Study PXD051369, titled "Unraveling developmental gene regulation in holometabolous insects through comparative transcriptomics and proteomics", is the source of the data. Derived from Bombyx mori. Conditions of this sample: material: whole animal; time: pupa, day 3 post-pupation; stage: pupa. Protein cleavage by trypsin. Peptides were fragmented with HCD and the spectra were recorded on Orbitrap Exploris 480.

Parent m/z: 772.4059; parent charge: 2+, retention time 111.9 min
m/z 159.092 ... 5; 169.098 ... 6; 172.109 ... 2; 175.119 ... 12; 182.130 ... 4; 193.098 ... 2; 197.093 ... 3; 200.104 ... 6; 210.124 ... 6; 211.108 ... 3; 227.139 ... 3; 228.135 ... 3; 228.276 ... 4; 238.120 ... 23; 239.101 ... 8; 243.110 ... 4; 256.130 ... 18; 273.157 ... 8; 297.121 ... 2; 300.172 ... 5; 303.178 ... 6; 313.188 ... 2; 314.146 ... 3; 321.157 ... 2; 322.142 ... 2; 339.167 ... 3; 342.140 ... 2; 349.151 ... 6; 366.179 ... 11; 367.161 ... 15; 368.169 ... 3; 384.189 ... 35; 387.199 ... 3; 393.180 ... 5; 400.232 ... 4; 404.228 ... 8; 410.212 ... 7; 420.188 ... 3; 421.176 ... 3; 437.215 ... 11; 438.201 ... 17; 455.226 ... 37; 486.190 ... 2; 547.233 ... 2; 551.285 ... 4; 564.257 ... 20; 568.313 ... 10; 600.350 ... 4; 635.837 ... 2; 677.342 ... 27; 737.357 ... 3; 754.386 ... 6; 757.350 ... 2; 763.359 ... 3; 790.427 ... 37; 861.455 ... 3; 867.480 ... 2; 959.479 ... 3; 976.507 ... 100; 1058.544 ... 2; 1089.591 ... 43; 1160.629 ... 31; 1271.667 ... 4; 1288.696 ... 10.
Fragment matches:
y1 +R: 175.119
y3 +GA: 303.178
y4 +T: 404.228
y5 +C[Carbamidomethyl]: 564.257
y6 +L: 677.342
y7 +L: 790.427
y8 +W: 976.507
y9 +I: 1089.591
y10 +A: 1160.629
y11 +Q: 1288.696
b2 +[Acetyl]-VN: 256.130
b3 +Q: 384.189
b4 +A: 455.226
b5 +I: 568.313
b6 +W: 754.386
b7 +L: 867.480
y4-NH3: 387.199
y5-NH3: 547.233
y8-NH3: 959.479
y11-NH3: 1271.667
y11-H2O(2+): 635.837
b2-H2O: 238.120
b2-NH3: 239.101
b3-H2O: 366.179
b3-NH3: 367.161
b4-H2O: 437.215
b4-NH3: 438.201
b5-NH3: 551.285
a2: 228.135
internal QA-CO: 172.109
internal QA: 200.104
internal NQ: 243.110
internal IW: 300.172
internal QAI: 313.188
internal NQA: 314.146
Imm-W: 159.092
Candidate: [Acetyl]-VNQAIWLLC[Carbamidomethyl]TGAR, 30%
Neutral mass: 1542.797 Da